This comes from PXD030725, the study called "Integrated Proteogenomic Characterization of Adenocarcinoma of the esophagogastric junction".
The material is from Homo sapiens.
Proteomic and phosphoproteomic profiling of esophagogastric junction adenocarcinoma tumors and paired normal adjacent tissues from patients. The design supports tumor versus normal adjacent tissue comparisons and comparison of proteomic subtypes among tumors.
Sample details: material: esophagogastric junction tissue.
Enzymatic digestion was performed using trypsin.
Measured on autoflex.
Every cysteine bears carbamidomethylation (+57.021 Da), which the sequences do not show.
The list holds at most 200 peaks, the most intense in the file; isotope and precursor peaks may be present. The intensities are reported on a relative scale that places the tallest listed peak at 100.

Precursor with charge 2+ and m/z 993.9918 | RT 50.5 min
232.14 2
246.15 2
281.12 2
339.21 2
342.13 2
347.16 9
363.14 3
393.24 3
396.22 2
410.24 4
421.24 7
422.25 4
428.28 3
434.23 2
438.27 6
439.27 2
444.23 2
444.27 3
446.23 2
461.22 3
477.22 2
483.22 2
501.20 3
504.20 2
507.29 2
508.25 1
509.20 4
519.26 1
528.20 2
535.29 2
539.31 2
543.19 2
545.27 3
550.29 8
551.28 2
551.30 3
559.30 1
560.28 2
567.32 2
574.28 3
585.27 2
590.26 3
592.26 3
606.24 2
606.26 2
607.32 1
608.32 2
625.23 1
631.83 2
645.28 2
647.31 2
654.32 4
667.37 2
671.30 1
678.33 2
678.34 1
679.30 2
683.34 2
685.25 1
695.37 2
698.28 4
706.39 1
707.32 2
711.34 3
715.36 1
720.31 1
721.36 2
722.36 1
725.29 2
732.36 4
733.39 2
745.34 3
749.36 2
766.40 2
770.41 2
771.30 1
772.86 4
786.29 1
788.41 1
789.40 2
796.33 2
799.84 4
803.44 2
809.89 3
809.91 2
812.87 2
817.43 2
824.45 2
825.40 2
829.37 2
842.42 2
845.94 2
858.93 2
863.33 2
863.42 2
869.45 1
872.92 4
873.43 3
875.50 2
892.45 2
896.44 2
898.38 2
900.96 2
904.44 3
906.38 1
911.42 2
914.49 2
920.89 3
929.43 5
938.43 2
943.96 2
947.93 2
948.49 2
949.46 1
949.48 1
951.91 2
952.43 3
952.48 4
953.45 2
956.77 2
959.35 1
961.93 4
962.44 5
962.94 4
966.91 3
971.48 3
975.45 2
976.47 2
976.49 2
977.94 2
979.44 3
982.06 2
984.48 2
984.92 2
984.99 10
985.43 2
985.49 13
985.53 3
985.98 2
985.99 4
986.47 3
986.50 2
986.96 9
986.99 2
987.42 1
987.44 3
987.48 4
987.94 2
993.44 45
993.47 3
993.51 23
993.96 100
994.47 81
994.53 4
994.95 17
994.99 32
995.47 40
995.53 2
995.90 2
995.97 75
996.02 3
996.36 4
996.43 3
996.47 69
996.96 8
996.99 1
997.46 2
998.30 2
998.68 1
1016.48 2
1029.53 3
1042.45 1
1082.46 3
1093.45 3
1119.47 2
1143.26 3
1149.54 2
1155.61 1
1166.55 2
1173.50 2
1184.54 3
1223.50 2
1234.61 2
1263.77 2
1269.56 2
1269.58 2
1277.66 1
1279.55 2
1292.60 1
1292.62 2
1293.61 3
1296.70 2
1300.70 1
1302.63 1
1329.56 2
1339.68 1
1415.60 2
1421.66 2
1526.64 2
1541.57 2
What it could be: not identified
Neutral mass: 1985.969 Da